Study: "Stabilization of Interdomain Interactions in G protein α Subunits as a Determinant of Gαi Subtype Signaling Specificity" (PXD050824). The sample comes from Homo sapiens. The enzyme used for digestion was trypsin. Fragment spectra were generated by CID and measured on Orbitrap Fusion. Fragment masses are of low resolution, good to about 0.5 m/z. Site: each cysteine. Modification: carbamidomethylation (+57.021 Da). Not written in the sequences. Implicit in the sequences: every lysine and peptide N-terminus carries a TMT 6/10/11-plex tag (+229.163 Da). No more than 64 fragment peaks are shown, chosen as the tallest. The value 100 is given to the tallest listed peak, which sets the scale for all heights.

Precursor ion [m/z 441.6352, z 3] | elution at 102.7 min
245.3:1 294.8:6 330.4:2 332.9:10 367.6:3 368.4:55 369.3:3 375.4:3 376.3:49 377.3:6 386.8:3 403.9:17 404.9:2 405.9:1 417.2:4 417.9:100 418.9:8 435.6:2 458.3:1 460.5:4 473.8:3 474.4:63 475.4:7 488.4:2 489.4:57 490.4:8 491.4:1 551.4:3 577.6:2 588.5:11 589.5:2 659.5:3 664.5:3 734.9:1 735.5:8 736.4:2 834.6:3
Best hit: HLALAVLK
Est. probability: 99%
Other candidates: none in contention
PTMs: only the fixed ones | Formula: C57[13C]8H113N13[15N]2O13 | Calculated monoisotopic mass: 1321.8851 Da | Mass error: -1.0 ppm | Intensity explained: 85% | Bonds covered: 5 of 7 | From protein: Dedicator of cytokinesis protein 10 (DOCK10, Q96BY6) | Location: 1173-1180 | Observed mass: 1321.884 Da | Residues whose order the peaks leave open: H1-A3
Identified fragments:
294.8	y3++
332.9	b4++
368.4	b5++
376.3	y1
377.3	y1 isotope
386.8	y5++
417.9	b6++
474.4	b7++
489.4	y2
490.4	y2 isotope
551.4	b3
588.5	y3
589.5	y3 isotope
659.5	y4
664.5	b4
735.5	b5
736.4	b5 isotope
834.6	b6